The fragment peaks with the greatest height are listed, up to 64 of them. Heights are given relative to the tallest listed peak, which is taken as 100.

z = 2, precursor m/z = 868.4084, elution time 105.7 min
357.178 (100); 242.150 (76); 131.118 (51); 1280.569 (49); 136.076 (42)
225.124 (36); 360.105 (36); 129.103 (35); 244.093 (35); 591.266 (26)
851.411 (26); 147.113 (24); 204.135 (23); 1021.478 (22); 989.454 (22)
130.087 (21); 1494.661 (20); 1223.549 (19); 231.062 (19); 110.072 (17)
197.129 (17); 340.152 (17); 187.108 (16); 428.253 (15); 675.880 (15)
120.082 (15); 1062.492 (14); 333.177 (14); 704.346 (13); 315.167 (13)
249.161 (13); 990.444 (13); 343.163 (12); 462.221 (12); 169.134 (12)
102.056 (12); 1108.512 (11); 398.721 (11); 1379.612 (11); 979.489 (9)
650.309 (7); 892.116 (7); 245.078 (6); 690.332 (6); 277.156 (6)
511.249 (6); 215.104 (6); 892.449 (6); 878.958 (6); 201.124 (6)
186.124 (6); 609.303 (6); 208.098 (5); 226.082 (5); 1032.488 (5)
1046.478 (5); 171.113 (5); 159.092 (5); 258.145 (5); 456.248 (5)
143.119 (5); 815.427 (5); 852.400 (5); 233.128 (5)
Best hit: LQDVGN[Deamidated]EQFLEEEGK, 98%
Modifications: deamidation on N6
Theoretical neutral mass: 1734.7948 Da
Mass error: +4.3 ppm
Bonds covered: 13 of 14
Neutral mass: 1734.802 Da
Residues the ladder does not order: L1-Q2
Identified fragments: b3 357.178 | b2 242.150 | y11 1280.569 | b2-NH3 225.124 | y1-H2O 129.103 | internal QD 244.093 | y5 591.266 | y7 851.411 | y1 147.113 | y2 204.135 | y1-NH3 130.087 | y13 1494.661 | y10 1223.549 | b3-NH3 340.152 | y2-NH3 187.108 | a4 428.253 | immonium F 120.082 | y3 333.177 | y6 704.346 | y3-H2O 315.167 | internal QDV 343.163 | y4 462.221 | immonium E 102.056 | y9 1108.512 | y8 979.489 | internal N[Deamidated]E 245.078 | y12²⁺ 690.332 | internal DV 215.104 | y2-H2O 186.124 | b4 456.248

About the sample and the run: The sample originates from Homo sapiens. The sample: method: Q Exactive, LC-MS/MS. Proteins were digested with trypsin. Acquired with HCD fragmentation.